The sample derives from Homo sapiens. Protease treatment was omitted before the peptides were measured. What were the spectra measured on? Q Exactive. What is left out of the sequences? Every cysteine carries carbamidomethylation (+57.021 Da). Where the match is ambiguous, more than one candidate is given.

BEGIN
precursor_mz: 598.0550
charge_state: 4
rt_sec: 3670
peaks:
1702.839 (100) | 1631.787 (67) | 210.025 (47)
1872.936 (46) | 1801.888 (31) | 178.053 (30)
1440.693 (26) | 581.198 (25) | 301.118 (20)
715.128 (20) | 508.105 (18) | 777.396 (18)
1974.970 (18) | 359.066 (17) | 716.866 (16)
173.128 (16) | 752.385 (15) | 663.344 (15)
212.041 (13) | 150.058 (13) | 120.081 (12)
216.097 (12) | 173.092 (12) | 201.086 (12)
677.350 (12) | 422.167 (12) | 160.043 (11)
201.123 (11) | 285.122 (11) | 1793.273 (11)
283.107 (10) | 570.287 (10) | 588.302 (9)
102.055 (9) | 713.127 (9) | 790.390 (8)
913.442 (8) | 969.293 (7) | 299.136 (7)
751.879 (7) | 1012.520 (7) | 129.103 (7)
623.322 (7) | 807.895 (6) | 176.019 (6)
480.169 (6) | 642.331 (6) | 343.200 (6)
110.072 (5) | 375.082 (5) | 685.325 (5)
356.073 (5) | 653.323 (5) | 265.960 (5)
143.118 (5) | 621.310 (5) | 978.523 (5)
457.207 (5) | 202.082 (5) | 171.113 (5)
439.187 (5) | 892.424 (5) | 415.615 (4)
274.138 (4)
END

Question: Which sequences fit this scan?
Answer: LSNTTAVAEAWARLDHKFDLM
Match confidence: 0.99
Close rivals: none in contention

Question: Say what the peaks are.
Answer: 102.06 [Imm-E], 110.07 [Imm-H], 120.08 [Imm-F], 143.12 [AV-CO internal], 150.06 [y1], 171.11 [AV internal], 173.09 [TA internal], 173.13 [a2], 201.09 [AE internal], 201.12 [b2], 202.08 [SN internal], 216.10 [NT internal], 274.14 [TTA internal], 570.29 [b6-H2O], 588.30 [b6], 623.32 [y10²⁺], 653.32 [y5], 677.35 [b13-H2O²⁺], 751.88 [y12²⁺], 790.39 [y6], 807.90 [y13-NH3²⁺], 1631.79 [y13], 1702.84 [y14], 1801.89 [y15], 1872.94 [y16]

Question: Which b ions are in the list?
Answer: b2 and b6.